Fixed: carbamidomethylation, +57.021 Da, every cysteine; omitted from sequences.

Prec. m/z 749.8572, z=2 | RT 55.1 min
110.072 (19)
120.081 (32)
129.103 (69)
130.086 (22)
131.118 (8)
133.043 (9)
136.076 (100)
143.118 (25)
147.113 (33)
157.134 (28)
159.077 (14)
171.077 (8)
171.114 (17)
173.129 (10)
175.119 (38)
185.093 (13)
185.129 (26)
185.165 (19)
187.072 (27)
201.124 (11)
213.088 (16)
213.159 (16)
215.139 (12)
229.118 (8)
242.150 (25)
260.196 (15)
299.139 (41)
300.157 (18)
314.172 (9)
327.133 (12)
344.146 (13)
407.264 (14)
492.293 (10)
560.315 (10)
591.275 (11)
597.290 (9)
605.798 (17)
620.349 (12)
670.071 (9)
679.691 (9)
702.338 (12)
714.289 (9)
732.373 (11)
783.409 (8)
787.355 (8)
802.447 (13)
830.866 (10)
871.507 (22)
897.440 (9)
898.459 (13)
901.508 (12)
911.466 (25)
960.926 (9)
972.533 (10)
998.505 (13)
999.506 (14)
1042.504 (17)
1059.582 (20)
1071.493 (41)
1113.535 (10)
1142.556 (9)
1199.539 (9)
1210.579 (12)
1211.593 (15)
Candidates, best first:
  GELQCCGSSLFLK - confident, 99%
Modifications: only the fixed ones; Bond coverage: 7 of 12
Fragment ions: 120.081 = imm(F) | 129.103 = y1-H2O | 130.086 = y1-NH3 | 133.043 = imm(C(cam)) | 147.113 = y1 | 159.077 = a2 | 187.072 = b2 | 260.196 = y2 | 300.157 = b3 | 407.264 = y3 | 591.275 = y10-H2O 2+ | 911.466 = y8 | 1071.493 = y9 | 1199.539 = y10
Probably co-isolated: GLDPDTNYQFAVR/2 at m/z 748.36, with 171.114 = b2 | 175.119 = y1 | 492.293 = y4 | 620.349 = y5 | 783.409 = y6 | 998.505 = y8 | 1113.535 = y9 | 1210.579 = y10

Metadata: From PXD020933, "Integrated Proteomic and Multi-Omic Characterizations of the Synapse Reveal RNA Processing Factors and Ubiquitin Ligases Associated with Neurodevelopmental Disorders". The study covers Homo sapiens and Mus musculus. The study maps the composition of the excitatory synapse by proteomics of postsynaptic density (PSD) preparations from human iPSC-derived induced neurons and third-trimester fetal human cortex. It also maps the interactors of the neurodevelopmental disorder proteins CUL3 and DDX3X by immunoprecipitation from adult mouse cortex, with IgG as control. Sample details: strain: hiPSC-derived induced neurons; material: induced neurons; time: 3 weeks; extract: postsynaptic density fraction. The digestion used trypsin. Instrument: Q Exactive; fragmentation: HCD.